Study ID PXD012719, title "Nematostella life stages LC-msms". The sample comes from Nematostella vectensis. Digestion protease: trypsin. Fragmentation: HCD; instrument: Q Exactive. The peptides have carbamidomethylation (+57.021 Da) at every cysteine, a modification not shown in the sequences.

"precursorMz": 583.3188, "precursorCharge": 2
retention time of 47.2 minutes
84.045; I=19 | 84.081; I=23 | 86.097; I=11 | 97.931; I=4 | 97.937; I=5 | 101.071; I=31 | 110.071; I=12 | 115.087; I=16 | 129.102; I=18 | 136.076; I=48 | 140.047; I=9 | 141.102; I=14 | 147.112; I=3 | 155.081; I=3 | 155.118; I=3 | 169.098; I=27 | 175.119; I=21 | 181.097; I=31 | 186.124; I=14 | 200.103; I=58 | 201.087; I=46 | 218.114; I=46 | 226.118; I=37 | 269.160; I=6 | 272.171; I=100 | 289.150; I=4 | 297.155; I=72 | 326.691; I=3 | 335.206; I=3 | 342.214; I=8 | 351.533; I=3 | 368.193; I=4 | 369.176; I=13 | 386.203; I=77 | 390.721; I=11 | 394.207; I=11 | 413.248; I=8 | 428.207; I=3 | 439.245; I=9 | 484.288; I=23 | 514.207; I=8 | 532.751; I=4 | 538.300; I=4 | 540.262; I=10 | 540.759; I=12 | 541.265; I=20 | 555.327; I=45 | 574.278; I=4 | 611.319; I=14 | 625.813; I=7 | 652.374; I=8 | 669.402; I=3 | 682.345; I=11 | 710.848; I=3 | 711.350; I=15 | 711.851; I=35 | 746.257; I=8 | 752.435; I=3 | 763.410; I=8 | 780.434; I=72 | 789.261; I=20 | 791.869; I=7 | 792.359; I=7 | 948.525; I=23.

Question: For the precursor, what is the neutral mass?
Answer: The neutral mass is 1164.623 Da, from (m/z − 1.00728) × 2.

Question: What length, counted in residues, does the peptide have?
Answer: Peptide length = 12 residues.

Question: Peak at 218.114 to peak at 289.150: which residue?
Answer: The peaks are 71.036 apart, matching alanine (A) with residue mass 71.037.

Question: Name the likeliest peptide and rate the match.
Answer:
1. KNVAAAPQPAQA 99%

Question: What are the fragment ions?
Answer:
* 386.20 = y4
* 780.43 = b8
* 297.16 = internal APQ
* 200.10 = y2-H2O
* 201.09 = y2-NH3
* 218.11 = y2
* 555.33 = b6
* 226.12 = b2-NH3
* 101.07 = Q immonium
* 84.08 = K-NH3 immonium
* 484.29 = b5
* 948.53 = b10
* 84.05 = Q-NH3 immonium
* 611.32 = y6
* 369.18 = y4-NH3
* 394.21 = internal APQP
* 390.72 = b8^2
* 682.35 = y7
* 439.25 = b9^2
* 413.25 = b4
* 763.41 = b8-NH3
* 342.21 = b3
* 652.37 = b7
* 269.16 = b6-H2O^2
* 538.30 = b6-NH3
* 289.15 = y3
* 368.19 = y4-H2O
* 752.44 = a8
* 326.69 = b7^2

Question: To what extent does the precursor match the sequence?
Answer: m/z (calc) = 583.3198; error = -1.8 ppm.

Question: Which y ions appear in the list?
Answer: y2, y3, y4, y6 and y7.